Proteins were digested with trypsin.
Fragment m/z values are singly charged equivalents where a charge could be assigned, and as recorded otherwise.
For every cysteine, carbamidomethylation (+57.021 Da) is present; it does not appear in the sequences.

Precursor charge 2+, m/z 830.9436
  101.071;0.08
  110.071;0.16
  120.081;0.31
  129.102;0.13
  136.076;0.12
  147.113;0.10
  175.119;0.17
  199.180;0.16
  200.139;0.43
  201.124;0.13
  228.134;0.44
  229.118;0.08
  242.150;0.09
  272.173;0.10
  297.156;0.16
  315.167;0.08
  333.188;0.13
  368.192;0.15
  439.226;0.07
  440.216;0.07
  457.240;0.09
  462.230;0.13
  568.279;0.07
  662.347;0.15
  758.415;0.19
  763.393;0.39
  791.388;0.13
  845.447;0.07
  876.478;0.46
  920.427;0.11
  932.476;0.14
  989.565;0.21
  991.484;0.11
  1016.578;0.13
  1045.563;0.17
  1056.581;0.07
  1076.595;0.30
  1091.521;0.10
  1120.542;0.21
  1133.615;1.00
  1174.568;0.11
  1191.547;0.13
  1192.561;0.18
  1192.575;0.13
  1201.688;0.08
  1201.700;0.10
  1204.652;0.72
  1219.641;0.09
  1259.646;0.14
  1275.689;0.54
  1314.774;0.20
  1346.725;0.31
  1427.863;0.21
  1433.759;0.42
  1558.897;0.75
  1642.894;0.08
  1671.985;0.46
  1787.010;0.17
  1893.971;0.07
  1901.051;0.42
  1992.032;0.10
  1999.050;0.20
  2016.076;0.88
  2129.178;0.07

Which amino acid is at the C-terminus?
Arginine, i.e. R.

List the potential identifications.
NLSAAAGSLITSIESAR
Conf.: confident

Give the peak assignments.
| m/z | ion |
|---|---|
| 175.119 | y1 |
| 200.139 | a2 |
| 201.124 | int(LS) |
| 228.134 | b2 |
| 297.156 | b3-18 |
| 315.167 | b3 |
| 333.188 | y3 |
| 368.192 | b4-18 |
| 439.226 | b5-18 |
| 440.216 | b5-17 |
| 457.240 | b5 |
| 462.230 | y4 |
| 662.347 | y6 |
| 763.393 | y7 |
| 876.478 | y8 |
| 989.565 | y9 |
| 1076.595 | y10 |
| 1133.615 | y11 |
| 1204.652 | y12 |
| 1275.689 | y13 |
| 1346.725 | y14 |
| 1433.759 | y15 |

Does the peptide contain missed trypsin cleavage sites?
None were missed.

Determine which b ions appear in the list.
b2, b3 and b5.

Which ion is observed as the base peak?
For m/z 1133.615, the assignment is y11: the last 11 residues (GSLITSIESAR), charge 1+.

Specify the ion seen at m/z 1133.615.
The peak at m/z 1133.615 is y11: the last 11 residues (GSLITSIESAR), charge 1+.